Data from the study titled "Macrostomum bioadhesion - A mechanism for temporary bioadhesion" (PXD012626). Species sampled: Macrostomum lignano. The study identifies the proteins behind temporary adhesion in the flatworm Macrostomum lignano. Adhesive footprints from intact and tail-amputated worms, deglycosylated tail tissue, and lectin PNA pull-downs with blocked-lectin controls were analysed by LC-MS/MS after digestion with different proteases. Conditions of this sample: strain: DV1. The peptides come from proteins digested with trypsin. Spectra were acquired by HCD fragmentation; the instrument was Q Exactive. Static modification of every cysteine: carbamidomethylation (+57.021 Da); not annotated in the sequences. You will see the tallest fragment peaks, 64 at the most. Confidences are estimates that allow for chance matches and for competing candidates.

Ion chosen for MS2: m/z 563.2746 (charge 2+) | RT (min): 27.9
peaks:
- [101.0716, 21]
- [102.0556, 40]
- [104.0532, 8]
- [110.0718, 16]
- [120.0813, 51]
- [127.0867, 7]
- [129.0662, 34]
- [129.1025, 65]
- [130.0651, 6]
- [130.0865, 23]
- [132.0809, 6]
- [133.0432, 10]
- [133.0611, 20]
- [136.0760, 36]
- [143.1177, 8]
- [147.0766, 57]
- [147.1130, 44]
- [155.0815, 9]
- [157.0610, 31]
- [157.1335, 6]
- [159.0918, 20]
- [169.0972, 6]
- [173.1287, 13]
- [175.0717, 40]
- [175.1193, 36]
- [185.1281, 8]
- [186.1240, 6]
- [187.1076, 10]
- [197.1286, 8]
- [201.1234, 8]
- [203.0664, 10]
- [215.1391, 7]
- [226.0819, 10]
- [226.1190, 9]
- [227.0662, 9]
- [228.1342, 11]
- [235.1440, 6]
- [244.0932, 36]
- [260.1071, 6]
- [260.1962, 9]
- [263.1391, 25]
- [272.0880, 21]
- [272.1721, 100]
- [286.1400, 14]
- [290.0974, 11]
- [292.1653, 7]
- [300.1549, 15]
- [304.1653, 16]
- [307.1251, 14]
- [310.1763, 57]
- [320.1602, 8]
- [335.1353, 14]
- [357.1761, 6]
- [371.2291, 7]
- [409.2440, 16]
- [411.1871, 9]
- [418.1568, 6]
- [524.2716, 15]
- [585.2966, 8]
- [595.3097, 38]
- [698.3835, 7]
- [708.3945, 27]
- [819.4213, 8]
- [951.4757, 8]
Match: SSDQLADVYK
ID confidence: 99%
Could also be: none found
Modifications: none; Formula: C48H76N12O19; Calculated mass: 1124.5350 Da; Intensity explained: 46%; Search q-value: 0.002; Precursor neutral mass: 1124.535 Da; Order taken from the database: none
Peak annotations: 101.0716 (Imm-Q); 129.1025 (y1-H2O); 130.0865 (y1-NH3); 136.0760 (Imm-Y); 147.0766 (a2); 147.1130 (y1); 157.0610 (b2-H2O); 175.0717 (b2); 272.0880 (b3-H2O); 286.1400 (internal ADV); 290.0974 (b3); 292.1653 (y2-H2O); 300.1549 (internal LAD); 310.1763 (y2); 357.1761 (internal DQL); 409.2440 (y3); 418.1568 (b4); 524.2716 (y4); 595.3097 (y5); 708.3945 (y6); 819.4213 (y7-NH3); 951.4757 (y8)